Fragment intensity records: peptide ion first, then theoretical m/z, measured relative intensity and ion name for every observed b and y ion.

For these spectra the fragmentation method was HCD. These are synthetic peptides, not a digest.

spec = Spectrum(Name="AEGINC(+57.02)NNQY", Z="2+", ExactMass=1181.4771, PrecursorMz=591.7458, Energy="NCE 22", mz=[182.081, 201.087, 258.108, 310.140, 371.193, 424.183, 485.235, 538.226, 645.266, 698.256, 759.309, 812.299, 873.352, 1001.411], intensity=[1000, 562, 420, 266, 708, 107, 506, 206, 235, 134, 119, 316, 285, 698], ion=["y1", "b2", "b3", "y2", "b4", "y3", "b5", "y4", "b6", "y5", "b7", "y6", "b8", "b9"])

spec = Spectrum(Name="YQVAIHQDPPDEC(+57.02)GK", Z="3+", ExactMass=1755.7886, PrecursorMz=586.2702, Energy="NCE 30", mz=[147.113, 204.134, 292.129, 364.165, 391.198, 401.674, 420.722, 493.208, 591.746, 683.806, 705.287, 733.341, 797.370, 802.340, 917.367, 1045.426], intensity=[166, 56, 561, 53, 41, 198, 42, 46, 253, 196, 173, 624, 56, 1000, 55, 57], ion=["y1", "y2", "b2", "y3", "b3", "y7^2+", "b7^2+", "y4", "y10^2+", "y12^2+", "y6", "y13^2+", "y14^2+", "y7", "y8", "y9"])

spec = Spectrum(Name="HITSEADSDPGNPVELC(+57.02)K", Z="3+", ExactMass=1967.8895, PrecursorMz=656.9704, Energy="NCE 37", mz=[147.113, 251.150, 307.143, 320.158, 352.198, 373.199, 420.228, 507.258, 549.270, 568.273, 639.310, 648.339, 745.391, 754.337, 859.434, 916.456, 956.396, 1013.508, 1215.567, 1224.513], intensity=[364, 863, 583, 42, 172, 254, 330, 176, 373, 482, 385, 209, 1000, 257, 137, 247, 550, 320, 48, 48], ion=["y1", "b2", "y2", "b6^2+", "b3", "y6^2+", "y3", "y9^2+", "y4", "b5", "b6", "y5", "y6", "b7", "y7", "y8", "b9", "y9", "y11", "b12"])

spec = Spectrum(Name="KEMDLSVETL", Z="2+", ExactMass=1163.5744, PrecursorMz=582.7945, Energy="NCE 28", mz=[132.102, 233.150, 258.145, 362.192, 389.185, 466.723, 504.212, 517.247, 617.296, 704.328, 803.397, 932.439, 1033.487], intensity=[519, 854, 23, 77, 45, 32, 115, 95, 255, 304, 645, 1000, 365], ion=["y1", "y2", "b2", "y3", "b3", "b8^2+", "b4", "b9^2+", "b5", "b6", "b7", "b8", "b9"])

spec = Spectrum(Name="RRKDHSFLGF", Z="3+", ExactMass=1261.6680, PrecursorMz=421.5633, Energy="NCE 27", mz=[166.086, 223.108, 278.669, 336.192, 347.199, 390.715, 464.249, 520.791, 549.302, 556.331], intensity=[806, 438, 25, 28, 20, 41, 479, 697, 1000, 79], ion=["y1", "y2", "b4^2+", "y3", "b5^2+", "b6^2+", "b7^2+", "b8^2+", "b9^2+", "b4"])